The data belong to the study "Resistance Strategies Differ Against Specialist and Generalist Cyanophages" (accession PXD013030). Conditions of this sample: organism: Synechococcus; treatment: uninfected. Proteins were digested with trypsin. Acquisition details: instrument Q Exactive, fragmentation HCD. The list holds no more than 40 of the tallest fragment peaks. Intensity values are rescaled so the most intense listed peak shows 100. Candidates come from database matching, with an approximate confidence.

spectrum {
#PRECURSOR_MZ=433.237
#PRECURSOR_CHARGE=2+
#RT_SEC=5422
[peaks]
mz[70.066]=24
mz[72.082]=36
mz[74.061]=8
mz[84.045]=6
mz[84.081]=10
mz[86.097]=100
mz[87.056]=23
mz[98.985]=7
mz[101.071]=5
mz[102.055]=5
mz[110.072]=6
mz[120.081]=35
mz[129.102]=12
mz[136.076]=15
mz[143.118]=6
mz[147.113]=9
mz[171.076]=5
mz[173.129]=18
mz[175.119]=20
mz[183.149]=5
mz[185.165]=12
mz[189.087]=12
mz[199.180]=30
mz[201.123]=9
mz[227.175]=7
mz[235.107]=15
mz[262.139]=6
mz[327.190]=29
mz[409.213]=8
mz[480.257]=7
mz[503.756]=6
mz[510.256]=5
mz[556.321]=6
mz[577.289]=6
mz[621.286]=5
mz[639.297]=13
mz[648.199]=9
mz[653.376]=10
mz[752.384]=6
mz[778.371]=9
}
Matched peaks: y1 147.11 | y2 262.14 | y3 409.21 | y4 510.26 | y5 639.30 | y6 752.38 | b2 227.18 | y1-H2O 129.10 | y5-H2O 621.29 | a2 199.18 | Imm-T 74.06 | Imm-E-H2O 84.05 | Imm-K-NH3 84.08 | Imm-L/I 86.10 | Imm-E 102.06 | Imm-F 120.08
Leading candidate: LLETFDK
Assignment confidence: 99%
Modified residues: none
Chemical formula: C40H64N8O13
Monoisotopic mass: 864.4593 Da
Intensity explained: 47%
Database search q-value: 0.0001
Measured neutral mass: 864.459 Da
Order not fixed by the main ion series: none